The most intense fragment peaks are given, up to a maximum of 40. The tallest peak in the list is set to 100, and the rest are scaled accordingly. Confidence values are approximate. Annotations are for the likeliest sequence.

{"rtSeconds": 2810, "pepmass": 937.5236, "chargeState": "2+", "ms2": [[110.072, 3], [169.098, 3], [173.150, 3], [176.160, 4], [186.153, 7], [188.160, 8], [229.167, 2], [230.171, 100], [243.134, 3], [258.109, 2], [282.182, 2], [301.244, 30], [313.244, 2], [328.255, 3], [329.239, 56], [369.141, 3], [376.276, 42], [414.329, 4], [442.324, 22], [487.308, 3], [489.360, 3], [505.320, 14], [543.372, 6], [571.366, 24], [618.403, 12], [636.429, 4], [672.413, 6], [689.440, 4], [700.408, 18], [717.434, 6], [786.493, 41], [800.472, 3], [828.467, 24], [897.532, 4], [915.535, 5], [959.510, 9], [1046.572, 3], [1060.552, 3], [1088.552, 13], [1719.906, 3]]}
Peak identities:
m/z 376.276: y1 +K(+229.16)
m/z 505.320: y2 +E
m/z 618.403: y3 +L
m/z 689.440: y4 +A
m/z 786.493: y5 +P
m/z 915.535: y6 +E
m/z 1046.572: y7 +M
m/z 329.239: b1 +(+229.16)-V
m/z 442.324: b2 +I
m/z 571.366: b3 +E
m/z 700.408: b4 +E
m/z 828.467: b5 +Q
m/z 959.510: b6 +M
m/z 1088.552: b7 +E
m/z 487.308: y2-H2O
m/z 672.413: y4-NH3
m/z 897.532: y6-H2O
m/z 301.244: a1
m/z 414.329: a2
m/z 543.372: a3
m/z 800.472: a5
m/z 1060.552: a7
m/z 169.098: PA internal
m/z 243.134: IE internal
m/z 258.109: EQ internal
m/z 282.182: PAL internal
m/z 230.171: intact tag
Best match: (+229.16)-VIEEQMEPALEK(+229.16)
Certainty: firm
Modified residues: a TMT 6/10/11-plex tag on the N-terminus and a TMT 6/10/11-plex tag on K12
Error: +2.9 ppm
Explained intensity: 90%
Cleavages seen: 11 of 11
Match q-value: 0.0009
From protein: Leucine-rich PPR motif-containing protein, mitochondrial (Lrpprc, Q6PB66)
Protein positions: 1223-1234
Species: Mus musculus
Order not fixed by the main ion series: none

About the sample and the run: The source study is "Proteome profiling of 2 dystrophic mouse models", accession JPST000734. Derived from Mus musculus. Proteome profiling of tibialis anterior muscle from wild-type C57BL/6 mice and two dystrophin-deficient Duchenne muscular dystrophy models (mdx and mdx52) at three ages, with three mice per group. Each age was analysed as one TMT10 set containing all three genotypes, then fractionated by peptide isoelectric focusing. Recorded for this sample: strain: C57BL/6 background; material: tibialis anterior muscle; health: mixed: healthy and Duchenne muscular dystrophy models; time: 80 weeks of age; multiplexed genotypes: wild type, mdx, mdx52 (3 mice each); fraction: IEF fraction 28. The sample was digested using trypsin. These are HCD spectra acquired on Q Exactive.